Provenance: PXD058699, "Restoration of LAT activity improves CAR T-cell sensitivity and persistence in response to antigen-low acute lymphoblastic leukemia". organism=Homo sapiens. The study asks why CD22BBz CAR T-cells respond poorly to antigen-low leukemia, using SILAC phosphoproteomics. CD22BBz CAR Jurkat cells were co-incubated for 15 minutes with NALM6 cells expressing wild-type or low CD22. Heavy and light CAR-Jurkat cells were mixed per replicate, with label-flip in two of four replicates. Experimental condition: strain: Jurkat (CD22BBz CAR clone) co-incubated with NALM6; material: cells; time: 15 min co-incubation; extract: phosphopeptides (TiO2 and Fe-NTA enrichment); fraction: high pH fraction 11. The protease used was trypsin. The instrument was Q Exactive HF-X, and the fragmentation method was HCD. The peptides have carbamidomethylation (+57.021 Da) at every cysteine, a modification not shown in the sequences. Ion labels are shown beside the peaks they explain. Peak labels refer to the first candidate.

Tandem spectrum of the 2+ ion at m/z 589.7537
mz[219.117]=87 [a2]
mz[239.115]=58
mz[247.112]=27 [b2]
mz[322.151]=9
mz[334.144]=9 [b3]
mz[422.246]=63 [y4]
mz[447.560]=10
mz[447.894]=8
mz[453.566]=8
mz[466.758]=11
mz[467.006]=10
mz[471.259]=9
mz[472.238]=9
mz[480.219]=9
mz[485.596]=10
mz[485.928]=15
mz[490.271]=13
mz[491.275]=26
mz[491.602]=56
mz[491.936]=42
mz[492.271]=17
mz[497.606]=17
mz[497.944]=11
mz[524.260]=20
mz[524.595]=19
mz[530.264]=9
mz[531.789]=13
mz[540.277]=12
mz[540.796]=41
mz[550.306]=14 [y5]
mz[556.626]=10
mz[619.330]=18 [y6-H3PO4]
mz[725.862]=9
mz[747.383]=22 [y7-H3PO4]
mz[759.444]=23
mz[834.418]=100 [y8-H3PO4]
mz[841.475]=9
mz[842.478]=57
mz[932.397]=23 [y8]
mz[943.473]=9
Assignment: M(ox)VSQS(ph)QPGSR(+6)
Match probability: 0.99
PTMs: oxidation on M1, phosphorylation on S5 and a heavy SILAC label on R10; Chemical formula: C36[13C]6H74N15O20PS; Calculated mass: 1177.4894 Da; Error: +2.9 ppm; Explained intensity: 39%; Backbone bonds with an ion: 4 of 9; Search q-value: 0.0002; Taxon: Homo sapiens; Order not shown by the fragments: M1-V2, Q4-S5, P7-R10